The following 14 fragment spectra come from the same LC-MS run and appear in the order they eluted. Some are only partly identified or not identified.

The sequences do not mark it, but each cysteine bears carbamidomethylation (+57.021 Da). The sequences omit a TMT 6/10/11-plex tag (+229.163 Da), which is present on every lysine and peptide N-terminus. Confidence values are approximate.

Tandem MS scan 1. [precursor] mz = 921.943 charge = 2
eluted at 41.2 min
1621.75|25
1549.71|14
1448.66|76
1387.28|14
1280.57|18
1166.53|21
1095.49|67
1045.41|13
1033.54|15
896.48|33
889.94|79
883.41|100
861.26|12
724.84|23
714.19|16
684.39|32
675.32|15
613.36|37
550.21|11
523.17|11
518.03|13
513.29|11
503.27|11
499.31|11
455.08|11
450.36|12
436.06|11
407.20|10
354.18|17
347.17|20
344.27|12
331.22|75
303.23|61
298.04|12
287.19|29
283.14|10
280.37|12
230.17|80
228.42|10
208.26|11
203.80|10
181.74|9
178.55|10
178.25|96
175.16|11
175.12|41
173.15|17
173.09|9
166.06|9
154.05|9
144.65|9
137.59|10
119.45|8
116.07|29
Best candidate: TPANAPDHAQSSM[Oxidation]DR
Probability correct: 99%
Protein's organism: Desulfitobacterium hafniense
Annotation: 175.12 [y1 +R], 331.22 [b1 +T], 499.31 [b3 +PA], 613.36 [b4 +N], 684.39 [b5 +A], 896.48 [b7 +PD], 1033.54 [b8 +H], 883.41 [y8-64], 1045.41 [y9-17], 1095.49 [y10-64], 1166.53 [y11-64], 1280.57 [y12-64], 1448.66 [y14-64], 303.23 [a1], 889.94 [prec-64(2+)], 283.14 [internal PAN], 354.18 [internal PANA], 230.17 [cleaved tag]

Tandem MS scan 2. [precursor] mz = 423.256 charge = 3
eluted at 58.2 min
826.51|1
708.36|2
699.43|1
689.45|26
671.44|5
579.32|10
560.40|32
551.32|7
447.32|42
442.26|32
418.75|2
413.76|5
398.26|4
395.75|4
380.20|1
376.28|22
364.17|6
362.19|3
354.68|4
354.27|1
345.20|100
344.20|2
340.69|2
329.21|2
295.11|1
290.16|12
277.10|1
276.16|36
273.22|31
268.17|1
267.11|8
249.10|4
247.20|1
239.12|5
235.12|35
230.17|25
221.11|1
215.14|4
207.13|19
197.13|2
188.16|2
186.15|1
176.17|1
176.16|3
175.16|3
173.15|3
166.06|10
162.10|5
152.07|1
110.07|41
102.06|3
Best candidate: DPHELAK
Probability correct: 99%
Protein's organism: Desulfitobacterium hafniense
Annotation: 376.28 [y1 +K], 447.32 [y2 +A], 560.40 [y3 +L], 689.45 [y4 +E], 826.51 [y5 +H], 413.76 [y5(2+)], 345.20 [b1 +D], 442.26 [b2 +P], 579.32 [b3 +H], 290.16 [b3(2+)], 708.36 [b4 +E], 354.68 [b4(2+)], 671.44 [y4-18], 551.32 [a3], 207.13 [internal PH-28], 235.12 [internal PH], 239.12 [internal HE-28], 249.10 [internal HE-18], 267.11 [internal HE], 362.19 [internal HEL-18], 364.17 [internal PHE], 380.20 [internal HEL], 102.06 [E immonium], 110.07 [H immonium], 230.17 [cleaved tag]

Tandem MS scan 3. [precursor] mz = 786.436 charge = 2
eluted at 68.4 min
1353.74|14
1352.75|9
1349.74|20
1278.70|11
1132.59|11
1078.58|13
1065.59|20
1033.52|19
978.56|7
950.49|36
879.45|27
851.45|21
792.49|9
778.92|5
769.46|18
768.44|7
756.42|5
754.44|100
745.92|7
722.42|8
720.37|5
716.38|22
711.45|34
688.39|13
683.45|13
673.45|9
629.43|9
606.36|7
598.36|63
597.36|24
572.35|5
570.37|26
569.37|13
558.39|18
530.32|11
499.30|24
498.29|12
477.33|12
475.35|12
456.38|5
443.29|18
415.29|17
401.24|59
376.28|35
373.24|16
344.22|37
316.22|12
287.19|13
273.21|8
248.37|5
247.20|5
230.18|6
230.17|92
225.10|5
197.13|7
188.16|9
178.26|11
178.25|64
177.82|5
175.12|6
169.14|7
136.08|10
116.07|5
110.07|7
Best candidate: no peptide assigned

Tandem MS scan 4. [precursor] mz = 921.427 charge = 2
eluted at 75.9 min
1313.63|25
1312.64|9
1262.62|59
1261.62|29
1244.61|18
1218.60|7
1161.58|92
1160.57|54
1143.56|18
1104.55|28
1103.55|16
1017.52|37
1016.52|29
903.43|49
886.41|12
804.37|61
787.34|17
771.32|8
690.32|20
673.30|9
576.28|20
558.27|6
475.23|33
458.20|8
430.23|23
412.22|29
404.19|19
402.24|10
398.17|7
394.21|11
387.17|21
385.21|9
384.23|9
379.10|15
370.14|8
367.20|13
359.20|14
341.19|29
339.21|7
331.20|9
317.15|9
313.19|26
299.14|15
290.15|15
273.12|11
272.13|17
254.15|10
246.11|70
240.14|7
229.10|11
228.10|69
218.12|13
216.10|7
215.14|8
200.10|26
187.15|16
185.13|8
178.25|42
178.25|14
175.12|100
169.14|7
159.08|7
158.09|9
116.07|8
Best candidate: unidentified

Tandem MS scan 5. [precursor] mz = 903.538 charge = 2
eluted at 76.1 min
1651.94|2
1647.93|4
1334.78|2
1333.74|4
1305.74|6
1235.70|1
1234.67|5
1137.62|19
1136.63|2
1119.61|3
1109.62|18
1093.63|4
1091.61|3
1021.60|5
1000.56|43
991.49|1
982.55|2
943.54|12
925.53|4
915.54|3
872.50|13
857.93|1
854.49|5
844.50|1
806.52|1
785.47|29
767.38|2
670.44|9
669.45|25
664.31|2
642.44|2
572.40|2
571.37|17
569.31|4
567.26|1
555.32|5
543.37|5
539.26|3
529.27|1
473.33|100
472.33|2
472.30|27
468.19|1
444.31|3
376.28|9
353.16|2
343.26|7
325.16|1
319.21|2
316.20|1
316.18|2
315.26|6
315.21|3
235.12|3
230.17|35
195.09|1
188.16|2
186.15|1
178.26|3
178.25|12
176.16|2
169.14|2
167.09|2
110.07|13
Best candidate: IEVVDSAGHPVPK
Probability correct: 99%
Protein's organism: Desulfitobacterium hafniense
Annotation: 376.28 [y1 +K], 473.33 [y2 +P], 572.40 [y3 +V], 669.45 [y4 +P], 806.52 [y5 +H], 1021.60 [y8 +SAG], 1136.63 [y9 +D], 1235.70 [y10 +V], 1334.78 [y11 +V], 343.26 [b1 +I], 472.30 [b2 +E], 571.37 [b3 +V], 670.44 [b4 +V], 785.47 [b5 +D], 872.50 [b6 +S], 943.54 [b7 +A], 1000.56 [b8 +G], 1137.62 [b9 +H], 569.31 [b9(2+)], 1234.67 [b10 +P], 1333.74 [b11 +V], 854.49 [b6-18], 925.53 [b7-18], 982.55 [b8-18], 1119.61 [b9-18], 315.26 [a1], 444.31 [a2], 543.37 [a3], 642.44 [a4], 844.50 [a6], 915.54 [a7], 1109.62 [a9], 1305.74 [a11], 167.09 [internal GH-28], 195.09 [internal GH], 235.12 [internal HP], 353.16 [internal SAGH], 110.07 [H immonium], 230.17 [cleaved tag]

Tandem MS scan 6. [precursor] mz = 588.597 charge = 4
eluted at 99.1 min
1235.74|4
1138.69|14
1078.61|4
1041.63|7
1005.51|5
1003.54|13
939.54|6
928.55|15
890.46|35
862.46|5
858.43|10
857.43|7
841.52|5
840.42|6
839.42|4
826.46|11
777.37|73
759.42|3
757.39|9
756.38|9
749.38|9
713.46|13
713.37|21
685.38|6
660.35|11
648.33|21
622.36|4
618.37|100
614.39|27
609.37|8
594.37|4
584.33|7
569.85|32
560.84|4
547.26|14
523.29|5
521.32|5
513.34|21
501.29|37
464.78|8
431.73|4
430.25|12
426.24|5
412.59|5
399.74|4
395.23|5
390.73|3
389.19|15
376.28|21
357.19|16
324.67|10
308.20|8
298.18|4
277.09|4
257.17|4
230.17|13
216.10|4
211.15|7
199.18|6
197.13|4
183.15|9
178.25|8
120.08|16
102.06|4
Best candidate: AEAM[Oxidation]EIIIPPLSQVTHK
Probability correct: 99%
Protein's organism: Desulfitobacterium hafniense
Annotation: 376.28 [y1 +K], 513.34 [y2 +H], 257.17 [y2(2+)], 614.39 [y3 +T], 713.46 [y4 +V], 841.52 [y5 +Q], 928.55 [y6 +S], 464.78 [y6(2+)], 1041.63 [y7 +L], 521.32 [y7(2+)], 1138.69 [y8 +P], 569.85 [y8(2+)], 1235.74 [y9 +P], 618.37 [y9(2+)], 412.59 [y9(3+)], 430.25 [b2 +AE], 501.29 [b3 +A], 648.33 [b4 +M[Oxidation]], 777.37 [b5 +E], 890.46 [b6 +I], 1003.54 [b7 +I], 560.84 [y8-18(2+)], 609.37 [y9-18(2+)], 584.33 [b4-64], 713.37 [b5-64], 826.46 [b6-64], 939.54 [b7-64], 749.38 [a5], 862.46 [a6], 183.15 [internal IP-28], 211.15 [internal IP], 216.10 [internal SQ], 277.09 [internal M[Oxidation]E], 298.18 [internal PLS], 308.20 [internal IPP], 395.23 [internal PPLS], 426.24 [internal PLSQ], 523.29 [internal PPLSQ], 622.36 [internal PPLSQV], 102.06 [E immonium], 230.17 [cleaved tag]

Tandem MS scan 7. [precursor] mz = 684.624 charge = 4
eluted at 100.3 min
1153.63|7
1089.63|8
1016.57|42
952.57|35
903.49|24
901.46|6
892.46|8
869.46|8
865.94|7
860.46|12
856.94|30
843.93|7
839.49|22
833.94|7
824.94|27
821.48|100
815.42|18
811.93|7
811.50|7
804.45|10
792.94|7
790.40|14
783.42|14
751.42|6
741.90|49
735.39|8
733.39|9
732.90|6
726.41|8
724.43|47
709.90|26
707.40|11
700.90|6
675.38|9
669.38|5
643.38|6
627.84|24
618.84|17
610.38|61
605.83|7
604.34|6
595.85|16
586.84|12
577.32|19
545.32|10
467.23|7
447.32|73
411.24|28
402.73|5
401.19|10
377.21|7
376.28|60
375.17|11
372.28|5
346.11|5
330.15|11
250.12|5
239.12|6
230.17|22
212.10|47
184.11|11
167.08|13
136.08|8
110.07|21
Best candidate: M[Oxidation]INEGLLHTIDM[Oxidation]TAIPNYAK
Probability correct: 99%
Protein's organism: Desulfitobacterium hafniense
Annotation: 376.28 [y1 +K], 447.32 [y2 +A], 610.38 [y3 +Y], 724.43 [y4 +N], 821.48 [y5 +P], 411.24 [y5(2+)], 860.46 [y13(2+)], 377.21 [b1 +M[Oxidation]], 604.34 [b3 +IN], 733.39 [b4 +E], 790.40 [b5 +G], 903.49 [b6 +L], 1016.57 [b7 +L], 1153.63 [b8 +H], 577.32 [b8(2+)], 627.84 [b9(2+) +T], 741.90 [b11(2+) +ID], 815.42 [b12(2+) +M[Oxidation]], 865.94 [b13(2+) +T], 901.46 [b14(2+) +A], 707.40 [y4-17], 804.45 [y5-17], 402.73 [y5-17(2+)], 1089.63 [y8-17], 783.42 [y12-17(2+)], 669.38 [b4-64], 726.41 [b5-64], 839.49 [b6-64], 952.57 [b7-64], 618.84 [b9-18(2+)], 675.38 [b10-18(2+)], 732.90 [b11-18(2+)], 856.94 [b13-18(2+)], 892.46 [b14-18(2+)], 184.11 [internal PN-28], 212.10 [internal PN], 239.12 [internal HT], 375.17 [internal PNY], 467.23 [internal HTID], 110.07 [H immonium], 136.08 [Y immonium], 230.17 [cleaved tag]

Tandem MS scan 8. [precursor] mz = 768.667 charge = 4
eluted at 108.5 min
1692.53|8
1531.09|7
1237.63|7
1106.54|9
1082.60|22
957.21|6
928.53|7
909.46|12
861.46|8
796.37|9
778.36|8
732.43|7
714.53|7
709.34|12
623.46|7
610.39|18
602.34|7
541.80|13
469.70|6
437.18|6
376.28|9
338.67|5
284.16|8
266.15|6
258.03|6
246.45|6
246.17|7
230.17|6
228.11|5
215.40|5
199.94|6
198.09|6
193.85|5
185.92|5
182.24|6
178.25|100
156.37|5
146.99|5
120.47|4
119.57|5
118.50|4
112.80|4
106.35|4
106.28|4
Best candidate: YNSDSINTLLPSVLDQPGGNFPHK
Probability correct: 90%
Protein's organism: Desulfitobacterium hafniense
Annotation: 376.28 [y1 +K], 610.39 [y3 +PH], 928.53 [y6 +GNF], 1082.60 [y8 +PG], 541.80 [y8(2+)], 861.46 [y14(2+)], 709.34 [b4], 796.37 [b5 +S], 909.46 [b6 +I], 1237.63 [b9 +NTL], 778.36 [b5-18], 1106.54 [b8-18], 266.15 [internal PSV-18], 284.16 [internal PSV], 230.17 [cleaved tag]

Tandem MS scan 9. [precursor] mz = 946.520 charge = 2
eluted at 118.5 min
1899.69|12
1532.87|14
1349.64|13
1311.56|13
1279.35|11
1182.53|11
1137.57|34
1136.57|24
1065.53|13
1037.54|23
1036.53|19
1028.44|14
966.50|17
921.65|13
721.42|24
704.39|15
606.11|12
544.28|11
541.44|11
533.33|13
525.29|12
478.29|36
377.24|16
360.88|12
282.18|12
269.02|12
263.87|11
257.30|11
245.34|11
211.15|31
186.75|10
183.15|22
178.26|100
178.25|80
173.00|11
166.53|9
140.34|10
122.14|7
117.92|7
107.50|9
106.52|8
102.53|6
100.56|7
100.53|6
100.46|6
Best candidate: not identified

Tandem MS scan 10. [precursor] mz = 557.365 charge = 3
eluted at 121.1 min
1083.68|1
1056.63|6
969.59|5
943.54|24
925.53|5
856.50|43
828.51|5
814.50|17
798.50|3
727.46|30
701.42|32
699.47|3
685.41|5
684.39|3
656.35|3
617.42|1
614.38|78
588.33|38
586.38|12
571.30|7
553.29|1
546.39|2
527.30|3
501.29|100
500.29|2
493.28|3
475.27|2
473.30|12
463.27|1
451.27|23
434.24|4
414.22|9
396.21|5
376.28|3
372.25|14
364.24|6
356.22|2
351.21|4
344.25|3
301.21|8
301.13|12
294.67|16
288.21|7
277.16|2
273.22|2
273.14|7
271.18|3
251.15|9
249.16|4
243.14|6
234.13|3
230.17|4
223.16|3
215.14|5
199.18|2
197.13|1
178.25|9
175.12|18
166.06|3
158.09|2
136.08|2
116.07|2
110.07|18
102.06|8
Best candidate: QVIDILAAAGLK
Probability correct: 35%
Close rivals: anything else (prob. 65%)
Annotation: 376.28 [y1 +K], 546.39 [y3 +GL], 617.42 [y4 +A], 685.41 [b4], 798.50 [b5 +I], 1083.68 [y9-17], 230.17 [cleaved tag]

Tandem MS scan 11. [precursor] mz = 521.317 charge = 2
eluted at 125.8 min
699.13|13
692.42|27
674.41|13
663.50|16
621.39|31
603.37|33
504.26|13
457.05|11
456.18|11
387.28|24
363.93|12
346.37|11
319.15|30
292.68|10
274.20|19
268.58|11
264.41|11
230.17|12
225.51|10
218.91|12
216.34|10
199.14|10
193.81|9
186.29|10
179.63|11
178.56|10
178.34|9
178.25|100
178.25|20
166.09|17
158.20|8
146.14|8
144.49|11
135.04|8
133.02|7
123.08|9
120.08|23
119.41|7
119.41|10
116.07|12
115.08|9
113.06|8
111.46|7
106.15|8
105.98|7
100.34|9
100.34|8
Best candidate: no peptide assigned

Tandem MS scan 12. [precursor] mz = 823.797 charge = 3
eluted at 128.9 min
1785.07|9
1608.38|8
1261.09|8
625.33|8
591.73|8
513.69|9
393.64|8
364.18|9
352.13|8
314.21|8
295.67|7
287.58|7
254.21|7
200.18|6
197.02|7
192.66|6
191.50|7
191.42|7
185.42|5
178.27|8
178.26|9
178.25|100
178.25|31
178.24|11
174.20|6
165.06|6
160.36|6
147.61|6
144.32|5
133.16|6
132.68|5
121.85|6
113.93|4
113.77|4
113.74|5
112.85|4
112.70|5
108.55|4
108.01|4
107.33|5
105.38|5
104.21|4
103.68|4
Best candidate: none found

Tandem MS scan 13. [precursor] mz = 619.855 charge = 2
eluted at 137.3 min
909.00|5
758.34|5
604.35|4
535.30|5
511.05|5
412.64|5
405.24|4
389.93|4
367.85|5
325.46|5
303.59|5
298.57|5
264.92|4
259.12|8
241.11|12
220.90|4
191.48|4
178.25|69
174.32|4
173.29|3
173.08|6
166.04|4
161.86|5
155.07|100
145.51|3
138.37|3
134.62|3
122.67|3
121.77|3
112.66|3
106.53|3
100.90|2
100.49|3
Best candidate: unidentified

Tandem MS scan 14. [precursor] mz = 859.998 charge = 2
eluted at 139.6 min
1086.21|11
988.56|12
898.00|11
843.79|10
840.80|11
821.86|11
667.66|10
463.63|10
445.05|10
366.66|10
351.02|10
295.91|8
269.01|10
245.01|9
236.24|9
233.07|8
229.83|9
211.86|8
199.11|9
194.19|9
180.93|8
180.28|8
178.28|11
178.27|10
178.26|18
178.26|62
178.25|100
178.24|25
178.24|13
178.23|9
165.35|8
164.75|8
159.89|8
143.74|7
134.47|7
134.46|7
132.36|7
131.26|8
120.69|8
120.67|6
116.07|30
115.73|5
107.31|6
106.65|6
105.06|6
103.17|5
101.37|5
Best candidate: unknown

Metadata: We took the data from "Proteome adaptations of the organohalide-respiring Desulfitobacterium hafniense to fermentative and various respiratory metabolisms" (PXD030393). Sampled organism(s): Desulfitobacterium hafniense DCB-2. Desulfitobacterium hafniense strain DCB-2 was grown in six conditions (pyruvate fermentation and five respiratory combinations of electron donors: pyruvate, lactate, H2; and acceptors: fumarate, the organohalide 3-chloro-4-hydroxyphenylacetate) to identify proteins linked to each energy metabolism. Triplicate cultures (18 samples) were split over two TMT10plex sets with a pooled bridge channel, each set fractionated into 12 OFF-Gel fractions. The sample: strain: DCB-2; material: cells; extract: OFF-Gel peptide fraction; fraction: 05. enzyme=trypsin. Acquisition: HCD on Orbitrap Fusion Lumos.